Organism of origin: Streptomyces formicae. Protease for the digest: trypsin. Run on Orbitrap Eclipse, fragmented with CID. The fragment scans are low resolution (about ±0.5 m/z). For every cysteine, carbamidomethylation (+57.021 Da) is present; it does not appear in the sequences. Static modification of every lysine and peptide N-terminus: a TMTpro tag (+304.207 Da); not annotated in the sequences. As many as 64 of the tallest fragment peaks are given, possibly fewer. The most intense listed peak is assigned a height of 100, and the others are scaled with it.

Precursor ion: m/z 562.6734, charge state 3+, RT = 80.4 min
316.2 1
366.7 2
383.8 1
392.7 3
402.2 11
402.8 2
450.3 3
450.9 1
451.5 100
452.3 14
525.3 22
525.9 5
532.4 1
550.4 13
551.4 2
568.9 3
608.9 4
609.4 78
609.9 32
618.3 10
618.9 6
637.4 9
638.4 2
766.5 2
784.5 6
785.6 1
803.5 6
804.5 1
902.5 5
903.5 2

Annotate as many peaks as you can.
550.4 -> y2+ +VK, 637.4 -> y3+ +S, 784.5 -> y4+ +F, 392.7 -> y4++, 803.5 -> b5+, 402.2 -> b5++, 902.5 -> b6+ +V, 525.3 -> b7++ +F, 568.9 -> b8++ +S, 618.3 -> b9++ +V, 766.5 -> y4-H2O+, 609.4 -> b9-H2O++, 451.5 -> y1+ or b6++, 551.4 -> y2+ isotope, 638.4 -> y3+ isotope, 785.6 -> y4+ isotope, 804.5 -> b5+ isotope, 903.5 -> b6+ isotope

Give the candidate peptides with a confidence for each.
QAVEAVFSVK
Match confidence: 99%

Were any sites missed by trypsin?
Missed sites: 0.

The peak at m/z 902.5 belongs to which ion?
m/z: 902.5 | Ion: b6+ | Description: the first 6 residues (QAVEAV), charge 1+